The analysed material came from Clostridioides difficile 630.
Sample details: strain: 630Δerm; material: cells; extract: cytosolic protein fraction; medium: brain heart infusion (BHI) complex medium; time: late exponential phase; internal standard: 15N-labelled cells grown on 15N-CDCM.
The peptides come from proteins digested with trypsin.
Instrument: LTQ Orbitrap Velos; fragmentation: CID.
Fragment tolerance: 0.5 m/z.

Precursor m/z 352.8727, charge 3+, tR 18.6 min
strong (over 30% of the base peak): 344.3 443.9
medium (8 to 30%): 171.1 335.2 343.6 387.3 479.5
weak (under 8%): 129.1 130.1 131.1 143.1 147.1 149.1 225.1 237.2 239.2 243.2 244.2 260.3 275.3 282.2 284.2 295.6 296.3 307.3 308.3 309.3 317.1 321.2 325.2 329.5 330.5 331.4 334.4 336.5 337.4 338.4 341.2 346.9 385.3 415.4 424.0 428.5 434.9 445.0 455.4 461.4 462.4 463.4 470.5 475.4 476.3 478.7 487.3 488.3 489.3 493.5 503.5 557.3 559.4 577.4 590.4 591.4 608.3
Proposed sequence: VLASPGGSGAIK
Certainty: 0.95
Elemental formula: C46H81N13O15 | Calculated mass: 1055.5975 Da | Precursor mass error: -1.2 ppm | Explained intensity: 19% | Bond coverage: 6 of 11 | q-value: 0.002 | Protein match: Pyridoxal phosphate-dependent transferase (CD630_23820, Q181W7) | Taxon: Clostridioides difficile | Measured neutral mass: 1055.596 Da
Fragment ions:
mz,ion
147.1,y1 +K
260.3,y2 +I
475.4,y5 +SGA
343.6,y8++ +PGG
387.3,y9++ +S
479.5,y11++ +LA
284.2,b3 +VLA